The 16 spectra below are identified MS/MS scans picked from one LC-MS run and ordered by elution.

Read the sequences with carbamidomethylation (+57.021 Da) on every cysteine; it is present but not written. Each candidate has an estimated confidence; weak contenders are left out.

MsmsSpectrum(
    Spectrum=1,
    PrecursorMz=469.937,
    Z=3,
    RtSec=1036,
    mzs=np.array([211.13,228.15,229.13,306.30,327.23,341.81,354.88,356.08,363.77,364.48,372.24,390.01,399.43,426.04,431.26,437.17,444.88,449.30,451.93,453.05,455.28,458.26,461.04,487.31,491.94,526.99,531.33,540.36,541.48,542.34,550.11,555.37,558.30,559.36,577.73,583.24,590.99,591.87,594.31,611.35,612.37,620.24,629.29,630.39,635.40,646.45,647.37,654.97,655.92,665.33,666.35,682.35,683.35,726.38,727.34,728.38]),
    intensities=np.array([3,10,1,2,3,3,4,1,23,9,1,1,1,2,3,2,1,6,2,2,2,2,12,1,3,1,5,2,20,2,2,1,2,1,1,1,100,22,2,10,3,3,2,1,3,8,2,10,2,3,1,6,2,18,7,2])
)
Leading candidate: VQVVNAAPAADKPK [99%]
Ions assigned: 211.13 -> b2-NH3, 228.15 -> b2, 327.23 -> b3, 341.81 -> b7 2+, 363.77 -> y7 2+, 461.04 -> b10 2+, 491.94 -> y10 2+, 541.48 -> y11 2+, 558.30 -> y5, 590.99 -> y12 2+, 611.35 -> b6, 654.97 -> y13 2+, 665.33 -> b7-NH3, 666.35 -> b7-NH3 M+1, 682.35 -> b7, 683.35 -> b7 M+1, 726.38 -> y7, 727.34 -> y7 M+1

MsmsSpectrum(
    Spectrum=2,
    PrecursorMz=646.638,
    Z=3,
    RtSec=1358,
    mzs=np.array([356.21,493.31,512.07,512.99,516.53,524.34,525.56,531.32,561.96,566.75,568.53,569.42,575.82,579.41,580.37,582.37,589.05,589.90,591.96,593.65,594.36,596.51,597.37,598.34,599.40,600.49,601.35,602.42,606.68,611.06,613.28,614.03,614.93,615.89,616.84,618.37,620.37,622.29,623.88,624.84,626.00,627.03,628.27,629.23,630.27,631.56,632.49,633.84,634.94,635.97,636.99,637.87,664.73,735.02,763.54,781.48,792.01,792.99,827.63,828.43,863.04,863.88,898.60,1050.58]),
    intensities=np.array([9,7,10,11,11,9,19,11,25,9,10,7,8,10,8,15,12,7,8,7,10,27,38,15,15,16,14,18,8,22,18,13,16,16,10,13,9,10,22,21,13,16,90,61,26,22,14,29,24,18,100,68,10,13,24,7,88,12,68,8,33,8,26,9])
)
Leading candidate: AAAAAGGGSAAYDDRYPPEK [90%]
Ions assigned: 356.21 -> b5, 591.96 -> y9 2+, 735.02 -> y13 2+ or b16 2+, 763.54 -> y14 2+, 792.01 -> y15 2+, 827.63 -> y16 2+, 863.04 -> y17 2+, 898.60 -> y18 2+

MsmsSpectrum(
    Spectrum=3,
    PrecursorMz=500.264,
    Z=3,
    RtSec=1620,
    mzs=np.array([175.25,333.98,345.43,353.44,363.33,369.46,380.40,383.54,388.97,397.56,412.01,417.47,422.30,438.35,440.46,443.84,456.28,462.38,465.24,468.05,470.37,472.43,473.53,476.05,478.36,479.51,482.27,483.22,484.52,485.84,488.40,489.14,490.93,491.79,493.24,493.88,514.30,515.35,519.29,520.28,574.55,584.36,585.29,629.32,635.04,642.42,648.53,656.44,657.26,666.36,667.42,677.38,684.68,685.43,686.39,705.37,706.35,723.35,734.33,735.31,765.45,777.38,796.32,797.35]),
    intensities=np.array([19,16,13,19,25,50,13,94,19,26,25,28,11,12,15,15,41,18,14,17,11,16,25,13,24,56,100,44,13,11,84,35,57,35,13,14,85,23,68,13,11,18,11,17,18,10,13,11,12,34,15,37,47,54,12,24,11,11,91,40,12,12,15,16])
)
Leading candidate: QLVHQTSWGVSTR [99%]
Ions assigned: 175.25 -> y1, 353.44 -> y6 2+, 363.33 -> y3, 462.38 -> y4, 478.36 -> b4, 490.93 -> b8 2+, 519.29 -> y5, 520.28 -> y5 M+1, 629.32 -> y11 2+, 705.37 -> y6, 706.35 -> y6 M+1

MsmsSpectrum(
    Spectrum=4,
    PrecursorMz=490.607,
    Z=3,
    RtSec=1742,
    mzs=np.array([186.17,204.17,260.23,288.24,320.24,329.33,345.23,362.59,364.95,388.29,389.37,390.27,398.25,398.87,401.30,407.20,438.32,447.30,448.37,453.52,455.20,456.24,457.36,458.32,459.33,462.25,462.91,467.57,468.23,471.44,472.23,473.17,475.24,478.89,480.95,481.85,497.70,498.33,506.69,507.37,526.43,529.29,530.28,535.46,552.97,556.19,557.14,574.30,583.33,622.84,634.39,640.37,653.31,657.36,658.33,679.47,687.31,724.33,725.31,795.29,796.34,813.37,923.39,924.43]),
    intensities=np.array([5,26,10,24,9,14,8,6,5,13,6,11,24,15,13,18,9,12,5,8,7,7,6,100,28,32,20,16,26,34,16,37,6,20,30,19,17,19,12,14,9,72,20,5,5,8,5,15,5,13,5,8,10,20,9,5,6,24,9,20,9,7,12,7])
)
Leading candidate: EGQKLDAAQAGILR [99%]
Ions assigned: 288.24 -> y2, 329.33 -> y6 2+, 364.95 -> y7 2+, 398.25 -> b8-H2O 2+, 401.30 -> y3, 407.20 -> b8 2+, 458.32 -> y4, 459.33 -> y4 M+1, 462.25 -> b9-H2O 2+, 471.44 -> b9 2+, 506.69 -> b10 2+, 526.43 -> b11-H2O 2+, 529.29 -> y5, 530.28 -> y5 M+1, 535.46 -> b11 2+, 556.19 -> b5, 640.37 -> y6-NH3, 653.31 -> b6-H2O, 657.36 -> y6, 658.33 -> y6 M+1, 724.33 -> b7-H2O, 725.31 -> b7-H2O M+1, 813.37 -> b8

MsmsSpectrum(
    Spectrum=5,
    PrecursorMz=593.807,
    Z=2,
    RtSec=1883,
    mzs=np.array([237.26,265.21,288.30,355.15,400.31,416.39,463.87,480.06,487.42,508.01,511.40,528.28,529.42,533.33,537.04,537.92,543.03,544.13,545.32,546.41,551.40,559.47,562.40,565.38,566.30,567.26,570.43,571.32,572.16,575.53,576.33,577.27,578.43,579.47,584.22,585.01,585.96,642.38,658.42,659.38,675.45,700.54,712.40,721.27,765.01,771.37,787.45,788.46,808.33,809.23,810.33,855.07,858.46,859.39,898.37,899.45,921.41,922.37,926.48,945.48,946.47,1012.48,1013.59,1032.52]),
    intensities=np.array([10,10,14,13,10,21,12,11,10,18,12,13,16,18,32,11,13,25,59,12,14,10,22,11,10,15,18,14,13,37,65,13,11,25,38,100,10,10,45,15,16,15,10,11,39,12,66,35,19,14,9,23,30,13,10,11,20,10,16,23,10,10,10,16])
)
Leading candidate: GPSSAELEQLR [99%]
Ions assigned: 288.30 -> y2, 400.31 -> b5, 416.39 -> y3, 528.28 -> y4-NH3, 545.32 -> y4, 546.41 -> y4 M+1, 565.38 -> y10 2+, 585.01 -> p-H2O 2+, 642.38 -> b7, 658.42 -> y5, 659.38 -> y5 M+1, 771.37 -> b8, 787.45 -> y6, 788.46 -> y6 M+1, 858.46 -> y7, 859.39 -> y7 M+1, 899.45 -> b9, 945.48 -> y8, 946.47 -> y8 M+1, 1012.48 -> b10, 1032.52 -> y9

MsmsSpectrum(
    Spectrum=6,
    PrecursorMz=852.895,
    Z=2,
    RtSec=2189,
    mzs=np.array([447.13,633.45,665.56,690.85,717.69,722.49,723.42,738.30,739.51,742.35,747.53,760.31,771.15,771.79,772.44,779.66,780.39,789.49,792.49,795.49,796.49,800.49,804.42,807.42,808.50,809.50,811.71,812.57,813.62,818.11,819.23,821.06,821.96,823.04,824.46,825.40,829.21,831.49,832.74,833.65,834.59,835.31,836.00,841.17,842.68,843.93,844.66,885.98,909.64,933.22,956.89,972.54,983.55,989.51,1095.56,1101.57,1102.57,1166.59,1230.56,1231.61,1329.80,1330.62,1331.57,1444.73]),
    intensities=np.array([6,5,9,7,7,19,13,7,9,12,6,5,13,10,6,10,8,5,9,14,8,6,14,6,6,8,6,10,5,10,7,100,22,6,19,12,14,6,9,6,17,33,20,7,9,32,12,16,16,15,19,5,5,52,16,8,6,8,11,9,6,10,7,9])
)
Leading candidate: YPDVEEIHM(ox)AEIDK [99%]
Ions assigned: 447.13 -> a4, 665.56 -> y11 2+, 722.49 -> y6, 843.93 -> p-H2O 2+, 972.54 -> y8, 983.55 -> b8, 1101.57 -> y9, 1230.56 -> y10, 1231.61 -> y10 M+1, 1329.80 -> y11, 1330.62 -> b11, 1331.57 -> b11 M+1, 1444.73 -> y12

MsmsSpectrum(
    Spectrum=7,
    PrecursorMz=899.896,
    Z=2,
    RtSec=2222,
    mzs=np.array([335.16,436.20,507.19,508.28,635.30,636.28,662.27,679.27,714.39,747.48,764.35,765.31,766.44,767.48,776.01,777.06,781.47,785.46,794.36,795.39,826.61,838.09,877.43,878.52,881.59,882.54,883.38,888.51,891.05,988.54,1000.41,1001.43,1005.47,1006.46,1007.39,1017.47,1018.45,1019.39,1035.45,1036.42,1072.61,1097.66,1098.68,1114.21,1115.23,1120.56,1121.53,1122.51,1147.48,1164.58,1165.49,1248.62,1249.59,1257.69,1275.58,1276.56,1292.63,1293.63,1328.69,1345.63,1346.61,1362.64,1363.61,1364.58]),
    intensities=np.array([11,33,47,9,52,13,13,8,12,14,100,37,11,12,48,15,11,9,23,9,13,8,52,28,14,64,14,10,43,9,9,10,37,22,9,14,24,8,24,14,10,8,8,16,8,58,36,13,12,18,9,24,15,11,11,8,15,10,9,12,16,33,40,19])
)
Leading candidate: FTGMNQDQIEQATCR [99%]
Ions assigned: 335.16 -> y2, 436.20 -> y3, 507.19 -> y4, 508.28 -> y4 M+1, 635.30 -> y5, 636.28 -> y5 M+1, 662.27 -> b6-NH3, 679.27 -> b6, 747.48 -> y12 2+, 764.35 -> y6, 765.31 -> y6 M+1, 776.01 -> y13 2+, 794.36 -> b7, 795.39 -> b7 M+1, 826.61 -> y14 2+, 877.43 -> y7, 878.52 -> y7 M+1, 891.05 -> p-H2O 2+, 1005.47 -> y8, 1006.46 -> y8 M+1, 1017.47 -> b9-H2O, 1018.45 -> b9-NH3, 1019.39 -> b9-NH3 M+1, 1035.45 -> b9, 1036.42 -> b9 M+1, 1120.56 -> y9, 1121.53 -> y9 M+1, 1147.48 -> b10-NH3, 1164.58 -> b10, 1165.49 -> b10 M+1, 1248.62 -> y10, 1249.59 -> y10 M+1, 1275.58 -> b11-NH3, 1276.56 -> b11-NH3 M+1, 1292.63 -> b11, 1293.63 -> b11 M+1, 1345.63 -> b12-H2O or y11-NH3, 1346.61 -> b12-NH3, 1362.64 -> y11, 1363.61 -> b12, 1364.58 -> b12 M+1

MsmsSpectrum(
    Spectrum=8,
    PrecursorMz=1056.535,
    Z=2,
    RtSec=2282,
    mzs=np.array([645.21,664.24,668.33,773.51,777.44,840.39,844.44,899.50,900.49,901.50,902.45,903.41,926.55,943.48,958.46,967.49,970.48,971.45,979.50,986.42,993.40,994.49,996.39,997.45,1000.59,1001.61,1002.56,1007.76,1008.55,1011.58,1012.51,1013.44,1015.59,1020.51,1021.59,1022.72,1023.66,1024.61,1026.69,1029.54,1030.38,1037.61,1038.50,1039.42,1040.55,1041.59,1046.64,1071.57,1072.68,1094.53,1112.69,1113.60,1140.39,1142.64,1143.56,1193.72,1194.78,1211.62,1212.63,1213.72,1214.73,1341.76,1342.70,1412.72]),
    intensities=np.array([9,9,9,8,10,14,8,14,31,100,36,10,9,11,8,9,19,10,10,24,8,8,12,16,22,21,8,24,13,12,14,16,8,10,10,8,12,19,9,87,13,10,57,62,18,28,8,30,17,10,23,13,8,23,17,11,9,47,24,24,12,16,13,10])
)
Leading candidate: AASAAAEQAQAAAVGAQQAAVEK [90%]
Ions assigned: 773.51 -> y7, 844.44 -> y8, 899.50 -> b10, 901.50 -> y9, 902.45 -> y9 M+1, 970.48 -> b11, 971.45 -> b11 M+1, 1000.59 -> y10, 1041.59 -> b12, 1071.57 -> y11, 1072.68 -> y11 M+1, 1094.53 -> b13-H2O, 1112.69 -> b13, 1113.60 -> b13 M+1, 1142.64 -> y12, 1143.56 -> y12 M+1, 1193.72 -> b14-H2O, 1194.78 -> b14-H2O M+1, 1211.62 -> b14, 1212.63 -> b14 M+1, 1213.72 -> y13, 1214.73 -> y13 M+1, 1341.76 -> y14, 1342.70 -> y14 M+1, 1412.72 -> y15

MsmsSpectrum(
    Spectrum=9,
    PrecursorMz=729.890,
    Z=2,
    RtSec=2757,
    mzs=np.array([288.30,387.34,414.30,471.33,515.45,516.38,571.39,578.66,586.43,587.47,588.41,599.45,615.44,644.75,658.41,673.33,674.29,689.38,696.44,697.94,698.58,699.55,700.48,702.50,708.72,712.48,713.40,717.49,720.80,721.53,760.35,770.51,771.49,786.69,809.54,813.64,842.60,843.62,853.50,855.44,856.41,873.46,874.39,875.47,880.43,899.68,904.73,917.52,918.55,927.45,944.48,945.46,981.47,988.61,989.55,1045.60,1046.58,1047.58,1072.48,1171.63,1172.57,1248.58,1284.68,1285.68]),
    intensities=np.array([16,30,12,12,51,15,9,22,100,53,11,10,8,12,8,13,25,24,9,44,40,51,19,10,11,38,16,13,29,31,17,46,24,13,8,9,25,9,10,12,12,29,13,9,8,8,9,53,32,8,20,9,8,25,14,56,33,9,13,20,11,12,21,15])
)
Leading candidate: IGDQGAM(ox)ALAQVIR [99%]
Ions assigned: 288.30 -> y2, 387.34 -> y3, 414.30 -> b4, 471.33 -> b5, 515.45 -> y4, 516.38 -> y4 M+1, 586.43 -> y5, 689.38 -> b7, 699.55 -> y6, 700.48 -> y6 M+1, 720.80 -> p-H2O 2+, 760.35 -> b8, 770.51 -> y7, 771.49 -> y7 M+1, 855.44 -> b9-H2O, 873.46 -> b9, 874.39 -> b9 M+1, 917.52 -> y8, 918.55 -> y8 M+1, 927.45 -> b10-NH3, 944.48 -> b10, 945.46 -> b10 M+1, 988.61 -> y9, 989.55 -> y9 M+1, 1045.60 -> y10, 1046.58 -> y10 M+1, 1072.48 -> b11, 1171.63 -> b12, 1172.57 -> b12 M+1, 1284.68 -> b13, 1285.68 -> b13 M+1

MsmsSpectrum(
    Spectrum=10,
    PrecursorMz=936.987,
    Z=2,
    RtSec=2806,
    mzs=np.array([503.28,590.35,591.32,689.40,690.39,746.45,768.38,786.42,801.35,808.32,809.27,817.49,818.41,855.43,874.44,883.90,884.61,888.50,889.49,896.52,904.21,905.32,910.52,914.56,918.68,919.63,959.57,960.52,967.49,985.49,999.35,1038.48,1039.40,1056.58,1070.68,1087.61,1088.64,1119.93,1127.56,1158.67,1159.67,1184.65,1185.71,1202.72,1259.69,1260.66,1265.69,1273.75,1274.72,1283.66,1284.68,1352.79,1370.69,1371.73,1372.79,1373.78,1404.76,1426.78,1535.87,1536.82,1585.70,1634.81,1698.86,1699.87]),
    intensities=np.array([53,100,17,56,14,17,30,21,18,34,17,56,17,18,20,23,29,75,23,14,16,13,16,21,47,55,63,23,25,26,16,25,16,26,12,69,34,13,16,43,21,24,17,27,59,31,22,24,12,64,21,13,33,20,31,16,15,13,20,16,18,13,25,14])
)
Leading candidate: EEEILTAQAAQVSSQIR [99%]
Ions assigned: 503.28 -> y4, 590.35 -> y5, 591.32 -> y5 M+1, 689.40 -> y6, 690.39 -> y6 M+1, 768.38 -> b7-H2O, 786.42 -> b7, 808.32 -> y15 2+, 817.49 -> y7, 818.41 -> y7 M+1, 888.50 -> y8, 889.49 -> y8 M+1, 896.52 -> b8-H2O, 914.56 -> b8, 959.57 -> y9, 960.52 -> y9 M+1, 967.49 -> b9-H2O, 985.49 -> b9, 1038.48 -> b10-H2O, 1039.40 -> b10-H2O M+1, 1056.58 -> b10, 1087.61 -> y10, 1088.64 -> y10 M+1, 1158.67 -> y11, 1159.67 -> y11 M+1, 1184.65 -> b11, 1185.71 -> b11 M+1, 1259.69 -> y12, 1260.66 -> y12 M+1, 1265.69 -> b12-H2O, 1283.66 -> b12, 1284.68 -> b12 M+1, 1370.69 -> b13, 1371.73 -> b13 M+1, 1372.79 -> y13, 1373.78 -> y13 M+1, 1585.70 -> b15, 1698.86 -> b16, 1699.87 -> b16 M+1

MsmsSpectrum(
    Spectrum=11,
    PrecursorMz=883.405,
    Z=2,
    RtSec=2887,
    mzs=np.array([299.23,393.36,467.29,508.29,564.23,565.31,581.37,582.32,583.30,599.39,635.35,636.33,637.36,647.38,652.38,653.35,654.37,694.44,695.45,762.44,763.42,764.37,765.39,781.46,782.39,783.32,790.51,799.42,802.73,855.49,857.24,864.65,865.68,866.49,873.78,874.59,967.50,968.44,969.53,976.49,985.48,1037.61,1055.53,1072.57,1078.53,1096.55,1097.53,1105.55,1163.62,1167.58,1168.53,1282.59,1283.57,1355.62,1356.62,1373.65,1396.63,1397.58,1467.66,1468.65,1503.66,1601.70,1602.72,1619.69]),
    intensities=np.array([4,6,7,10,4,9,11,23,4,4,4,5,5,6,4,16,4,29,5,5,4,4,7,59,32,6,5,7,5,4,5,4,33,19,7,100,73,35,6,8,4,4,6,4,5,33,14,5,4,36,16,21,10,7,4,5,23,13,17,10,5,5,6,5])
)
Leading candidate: QGLANDAEWSGEDFVK [99%]
Ions assigned: 299.23 -> b3, 393.36 -> y3, 467.29 -> b5-NH3, 508.29 -> y4, 581.37 -> b6-H2O, 582.32 -> b6-NH3, 583.30 -> b6-NH3 M+1, 599.39 -> b6, 637.36 -> y5, 652.38 -> b7-H2O, 653.35 -> b7-NH3, 654.37 -> b7-NH3 M+1, 694.44 -> y6, 695.45 -> y6 M+1, 781.46 -> y7, 782.39 -> y7 M+1, 799.42 -> b8, 874.59 -> p-H2O 2+, 967.50 -> y8, 968.44 -> y8 M+1, 985.48 -> b9, 1055.53 -> b10-NH3, 1072.57 -> b10, 1078.53 -> y9-H2O, 1096.55 -> y9, 1097.53 -> y9 M+1, 1167.58 -> y10, 1168.53 -> y10 M+1, 1282.59 -> y11, 1283.57 -> y11 M+1, 1355.62 -> b13-H2O, 1373.65 -> b13, 1396.63 -> y12, 1397.58 -> y12 M+1, 1467.66 -> y13, 1468.65 -> y13 M+1, 1503.66 -> b14-NH3, 1601.70 -> b15-H2O, 1602.72 -> b15-NH3, 1619.69 -> b15

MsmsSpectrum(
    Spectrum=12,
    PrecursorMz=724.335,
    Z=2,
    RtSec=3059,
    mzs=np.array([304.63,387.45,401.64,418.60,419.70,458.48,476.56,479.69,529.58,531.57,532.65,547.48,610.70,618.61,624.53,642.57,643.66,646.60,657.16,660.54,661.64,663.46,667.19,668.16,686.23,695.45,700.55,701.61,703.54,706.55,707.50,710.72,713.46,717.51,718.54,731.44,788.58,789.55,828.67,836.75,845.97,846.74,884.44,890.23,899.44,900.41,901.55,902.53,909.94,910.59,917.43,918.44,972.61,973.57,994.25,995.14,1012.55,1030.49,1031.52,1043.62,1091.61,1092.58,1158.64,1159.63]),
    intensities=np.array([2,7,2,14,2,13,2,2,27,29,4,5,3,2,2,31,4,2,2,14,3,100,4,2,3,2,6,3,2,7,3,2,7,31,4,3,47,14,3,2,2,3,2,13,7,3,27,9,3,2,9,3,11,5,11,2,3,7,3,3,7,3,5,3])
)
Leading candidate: ECDAALAWLNER [99%]
Ions assigned: 418.60 -> y3, 419.70 -> y3 M+1, 458.48 -> b4-H2O, 531.57 -> y4, 532.65 -> y4 M+1, 547.48 -> b5, 642.57 -> b6-H2O, 643.66 -> b6-H2O M+1, 660.54 -> b6, 661.64 -> b6 M+1, 700.55 -> y5-NH3, 701.61 -> y5-NH3 M+1, 713.46 -> b7-H2O, 717.51 -> y5, 718.54 -> y5 M+1, 731.44 -> b7, 788.58 -> y6, 789.55 -> y6 M+1, 899.44 -> b8-H2O, 900.41 -> b8-H2O M+1, 901.55 -> y7, 902.53 -> y7 M+1, 917.43 -> b8, 918.44 -> b8 M+1, 972.61 -> y8, 973.57 -> y8 M+1, 1012.55 -> b9-H2O, 1030.49 -> b9, 1031.52 -> b9 M+1, 1043.62 -> y9, 1158.64 -> y10, 1159.63 -> y10 M+1

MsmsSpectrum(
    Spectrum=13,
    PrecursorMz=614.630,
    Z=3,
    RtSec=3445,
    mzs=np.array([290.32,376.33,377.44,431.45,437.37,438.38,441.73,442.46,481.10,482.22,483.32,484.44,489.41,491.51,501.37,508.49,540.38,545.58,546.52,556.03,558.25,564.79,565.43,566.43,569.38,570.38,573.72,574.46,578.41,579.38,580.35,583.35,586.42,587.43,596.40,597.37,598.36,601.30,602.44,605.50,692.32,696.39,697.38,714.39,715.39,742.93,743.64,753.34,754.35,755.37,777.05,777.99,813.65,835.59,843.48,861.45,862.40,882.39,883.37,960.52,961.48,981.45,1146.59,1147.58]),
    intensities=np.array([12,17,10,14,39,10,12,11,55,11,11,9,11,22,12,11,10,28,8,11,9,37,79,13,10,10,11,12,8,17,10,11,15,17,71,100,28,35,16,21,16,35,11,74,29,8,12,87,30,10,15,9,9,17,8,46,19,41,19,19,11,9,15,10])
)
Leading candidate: TAEDALIFVEGMQFDR [99%]
Ions assigned: 431.45 -> b8 2+, 437.37 -> y3, 438.38 -> y3 M+1, 441.73 -> y7 2+, 481.10 -> b9 2+, 491.51 -> y8 2+, 545.58 -> b10 2+, 564.79 -> y9 2+, 573.72 -> b11 2+, 601.30 -> b6, 602.44 -> b6 M+1, 696.39 -> y5, 697.38 -> y5 M+1, 714.39 -> b7, 715.39 -> b7 M+1, 753.34 -> y6, 754.35 -> y6 M+1, 777.05 -> b14 2+, 835.59 -> y14 2+, 843.48 -> b8-H2O, 861.45 -> b8, 862.40 -> b8 M+1, 882.39 -> y7, 883.37 -> y7 M+1, 960.52 -> b9, 961.48 -> b9 M+1, 981.45 -> y8, 1146.59 -> b11, 1147.58 -> b11 M+1

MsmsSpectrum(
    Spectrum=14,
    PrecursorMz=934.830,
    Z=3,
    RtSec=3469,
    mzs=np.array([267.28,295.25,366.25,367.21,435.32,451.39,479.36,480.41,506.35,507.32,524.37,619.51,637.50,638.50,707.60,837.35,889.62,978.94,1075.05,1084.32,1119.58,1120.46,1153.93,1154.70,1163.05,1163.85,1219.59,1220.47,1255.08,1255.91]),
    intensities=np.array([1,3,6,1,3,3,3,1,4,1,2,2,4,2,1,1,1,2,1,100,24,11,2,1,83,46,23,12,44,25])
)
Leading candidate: FFAISAPLATVFDNTGKDTVVQFSVK [90%]
Ions assigned: 295.25 -> b2, 366.25 -> b3, 367.21 -> b3 M+1, 451.39 -> a4, 479.36 -> b4, 619.51 -> b6-H2O, 637.50 -> b6, 638.50 -> b6 M+1, 1119.58 -> y21 2+, 1163.05 -> y22 2+, 1219.59 -> y23 2+, 1255.08 -> y24 2+

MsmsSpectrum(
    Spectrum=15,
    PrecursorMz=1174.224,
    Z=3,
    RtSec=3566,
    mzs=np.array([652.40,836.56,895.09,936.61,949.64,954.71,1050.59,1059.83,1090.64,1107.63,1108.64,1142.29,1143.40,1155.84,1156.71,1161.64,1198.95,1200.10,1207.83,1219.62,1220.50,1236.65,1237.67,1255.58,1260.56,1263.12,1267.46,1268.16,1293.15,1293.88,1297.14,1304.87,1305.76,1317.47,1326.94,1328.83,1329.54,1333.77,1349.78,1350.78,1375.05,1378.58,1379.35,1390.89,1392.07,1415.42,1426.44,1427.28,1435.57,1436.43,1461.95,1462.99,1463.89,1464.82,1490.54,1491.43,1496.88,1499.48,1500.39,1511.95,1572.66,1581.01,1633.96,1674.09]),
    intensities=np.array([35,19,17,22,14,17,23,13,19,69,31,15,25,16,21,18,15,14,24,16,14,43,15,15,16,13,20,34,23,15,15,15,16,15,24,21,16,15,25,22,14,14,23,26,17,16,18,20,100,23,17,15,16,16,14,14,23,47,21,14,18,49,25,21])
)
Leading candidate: LHNNTTPDDVPICEAYLAFLEGNGNIGAYWR [90%]
Ions assigned: 652.40 -> y5, 936.61 -> y8, 1050.59 -> y9, 1090.64 -> y10-NH3 or b10-NH3, 1107.63 -> y10 or b10, 1143.40 -> b20 2+, 1207.83 -> y21 2+ or b21 2+, 1219.62 -> y11-NH3, 1220.50 -> y11-NH3 M+1, 1236.65 -> y11, 1237.67 -> y11 M+1, 1293.15 -> b23 2+, 1349.78 -> y12, 1350.78 -> y12 M+1, 1426.44 -> b26-H2O 2+, 1435.57 -> b26 2+, 1463.89 -> b27 2+, 1496.88 -> y13, 1499.48 -> b28 2+, 1581.01 -> b29 2+, 1674.09 -> b30 2+

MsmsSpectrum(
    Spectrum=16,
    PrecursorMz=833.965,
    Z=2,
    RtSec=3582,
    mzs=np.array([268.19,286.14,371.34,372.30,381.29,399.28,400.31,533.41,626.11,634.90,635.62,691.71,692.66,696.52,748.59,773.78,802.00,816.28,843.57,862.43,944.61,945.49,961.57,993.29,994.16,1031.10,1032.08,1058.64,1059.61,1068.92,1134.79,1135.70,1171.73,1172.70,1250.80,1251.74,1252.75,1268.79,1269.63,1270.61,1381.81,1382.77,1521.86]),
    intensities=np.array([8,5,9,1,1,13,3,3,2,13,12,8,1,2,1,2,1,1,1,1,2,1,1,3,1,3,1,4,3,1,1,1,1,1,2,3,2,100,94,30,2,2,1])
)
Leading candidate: ATLIPLNTFYSLWK [99%]
Ions assigned: 268.19 -> b3-H2O, 286.14 -> b3, 371.34 -> a4, 399.28 -> b4, 400.31 -> b4 M+1, 533.41 -> y4, 634.90 -> y10 2+, 691.71 -> y11 2+, 696.52 -> y5, 843.57 -> y6, 1058.64 -> y8, 1059.61 -> y8 M+1, 1250.80 -> y10-H2O, 1251.74 -> y10-NH3, 1252.75 -> y10-NH3 M+1, 1268.79 -> y10, 1269.63 -> y10 M+1, 1381.81 -> y11, 1382.77 -> y11 M+1

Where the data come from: Sampled organism(s): Chlamydomonas reinhardtii. Experimental condition: run type: fraction series; material: whole cells; fraction: 50. Protein digestion was performed with trypsin. Dissociation method: CID. Fragment m/z values are accurate only to about 0.5.